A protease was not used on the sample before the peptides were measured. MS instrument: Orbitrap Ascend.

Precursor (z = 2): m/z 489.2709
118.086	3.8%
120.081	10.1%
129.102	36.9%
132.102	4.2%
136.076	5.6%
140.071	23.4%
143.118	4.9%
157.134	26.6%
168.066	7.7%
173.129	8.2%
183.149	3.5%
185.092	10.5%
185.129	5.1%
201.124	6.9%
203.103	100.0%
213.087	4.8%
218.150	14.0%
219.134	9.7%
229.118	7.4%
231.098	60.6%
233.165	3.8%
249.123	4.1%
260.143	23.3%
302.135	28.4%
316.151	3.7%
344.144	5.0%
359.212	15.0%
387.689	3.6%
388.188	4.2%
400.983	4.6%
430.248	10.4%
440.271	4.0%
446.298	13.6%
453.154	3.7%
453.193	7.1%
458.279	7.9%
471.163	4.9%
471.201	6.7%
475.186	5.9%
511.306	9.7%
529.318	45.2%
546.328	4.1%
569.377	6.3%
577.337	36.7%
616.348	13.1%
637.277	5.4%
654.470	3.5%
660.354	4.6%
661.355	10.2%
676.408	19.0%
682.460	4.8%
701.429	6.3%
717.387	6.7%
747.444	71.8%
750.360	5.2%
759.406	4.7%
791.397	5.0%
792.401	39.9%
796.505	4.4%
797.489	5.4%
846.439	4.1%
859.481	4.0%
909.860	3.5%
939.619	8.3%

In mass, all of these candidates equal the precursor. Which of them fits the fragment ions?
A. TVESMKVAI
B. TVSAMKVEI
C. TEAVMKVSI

Candidate C: TEAVMKVSI.

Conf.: 0.99
Fragment matches:
132.102,y1
219.134,y2
446.298,y4
577.337,y5
676.408,y6
747.444,y7
231.098,b2
302.135,b3
759.406,b7
846.439,b8
201.124,y2-H2O
213.087,b2-H2O
203.103,a2
260.143,internal MK
359.212,internal VMK
430.248,internal AVMK
458.279,internal VMKV